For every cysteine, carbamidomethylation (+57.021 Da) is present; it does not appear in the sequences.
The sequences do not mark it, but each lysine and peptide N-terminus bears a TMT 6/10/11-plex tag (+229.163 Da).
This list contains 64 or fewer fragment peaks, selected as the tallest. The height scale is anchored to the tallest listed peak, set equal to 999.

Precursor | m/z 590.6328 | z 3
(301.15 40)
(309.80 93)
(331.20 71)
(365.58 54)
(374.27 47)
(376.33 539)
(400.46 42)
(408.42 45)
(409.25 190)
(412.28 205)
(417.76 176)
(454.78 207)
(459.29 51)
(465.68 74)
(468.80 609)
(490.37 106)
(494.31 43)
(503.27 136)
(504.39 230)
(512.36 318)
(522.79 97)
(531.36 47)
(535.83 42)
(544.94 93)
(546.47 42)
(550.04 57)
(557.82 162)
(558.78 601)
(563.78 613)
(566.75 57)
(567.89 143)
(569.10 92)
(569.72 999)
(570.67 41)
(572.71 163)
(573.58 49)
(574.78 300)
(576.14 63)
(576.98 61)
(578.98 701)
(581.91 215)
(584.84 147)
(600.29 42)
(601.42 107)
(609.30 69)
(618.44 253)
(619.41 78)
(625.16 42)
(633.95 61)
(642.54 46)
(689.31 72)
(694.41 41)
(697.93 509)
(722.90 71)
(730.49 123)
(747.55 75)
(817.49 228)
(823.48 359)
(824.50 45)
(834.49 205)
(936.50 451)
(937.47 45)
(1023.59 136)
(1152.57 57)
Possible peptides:
1. EMGM(ox)EISENQK: 60%
2. EM(ox)GMEISENQK: 40%
Positional isomers that this scan does not fully resolve.
What each peak is for the leading candidate: 468.80 (b(6)^2), 376.33 (y(1)), 697.93 (b(10)^2), 936.50 (b(6)), 823.48 (b(5)), 512.36 (b(7)^2), 618.44 (y(3)), 504.39 (y(2)), 817.49 (y(5)-17), 412.28 (b(5)^2), 834.49 (y(5)), 417.76 (y(5)^2), 584.84 (precursor-18^3), 567.89 (b(8)-18^2), 1023.59 (b(7)), 503.27 (b(7)-18^2), 730.49 (y(4)-17), 601.42 (y(3)-17), 490.37 (b(2)), 309.80 (y(3)^2), 619.41 (y(3)+i), 747.55 (y(4)), 331.20 (a(1)), 633.95 (b(9)^2), 1152.57 (b(8)), 374.27 (y(4)^2), 824.50 (b(5)+i), 937.47 (b(6)+i), 694.41 (b(4))

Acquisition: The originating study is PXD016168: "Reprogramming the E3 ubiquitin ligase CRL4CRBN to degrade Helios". Taxon: Homo sapiens. The sample: run type: fraction series; strain: Jurkat; material: cells; health: T-cell acute lymphoblastic leukemia cell line; time: 4 hours; tmt channels: vehicle (DMSO) x3, ALV1 1 µM, ALV2 1 µM; fraction: 12. Digestion: trypsin. The instrument was Orbitrap Fusion Lumos, and the fragmentation method was CID. The fragment scans are low resolution (about ±0.5 m/z).